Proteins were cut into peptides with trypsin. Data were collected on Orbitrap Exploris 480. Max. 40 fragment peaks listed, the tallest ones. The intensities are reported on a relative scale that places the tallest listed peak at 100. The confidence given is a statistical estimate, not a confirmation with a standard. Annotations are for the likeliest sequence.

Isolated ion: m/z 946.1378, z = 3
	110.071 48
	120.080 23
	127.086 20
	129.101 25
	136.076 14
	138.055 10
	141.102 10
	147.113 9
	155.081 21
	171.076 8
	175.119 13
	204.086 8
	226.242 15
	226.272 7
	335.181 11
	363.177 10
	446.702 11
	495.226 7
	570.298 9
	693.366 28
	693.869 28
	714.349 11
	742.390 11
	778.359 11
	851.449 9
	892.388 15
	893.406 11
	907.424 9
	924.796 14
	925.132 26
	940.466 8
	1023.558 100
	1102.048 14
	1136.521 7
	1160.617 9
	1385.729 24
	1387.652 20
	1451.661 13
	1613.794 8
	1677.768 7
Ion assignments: 175.119 = y1, 742.390 = y6, 1023.558 = y9, 1160.617 = y10, 1385.729 = y13, 693.366 = y13^2+, 778.359 = b6, 892.388 = b7, 446.702 = b7^2+, 495.226 = b8^2+, 1136.521 = b9, 1451.661 = b12, 907.424 = b16^2+, 1387.652 = b12-64, 924.796 = prec-64^3+, 940.466 = prec-17^3+, 127.086 = int PG-28, 155.081 = int PG, 363.177 = int PGAH, 110.071 = H immonium, 120.080 = F immonium, 136.076 = Y immonium, 693.869 = y13^2+ iso1, 925.132 = prec-64^3+ iso1
Suggested sequence: YRVPM[Oxidation]DNPFVSEPGAHPAIYAYGIR
Match confidence: 90%
Elemental formula: C130H190N34O36S
Theoretical neutral mass: 2835.3803 Da
Explained intensity: 74%
Cleavages seen: 9 of 24
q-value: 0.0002
Precursor neutral mass: 2835.392 Da
Order not shown by the fragments: Y1-D6, V10-E12, P13-A15, P17-I19, Y20-I24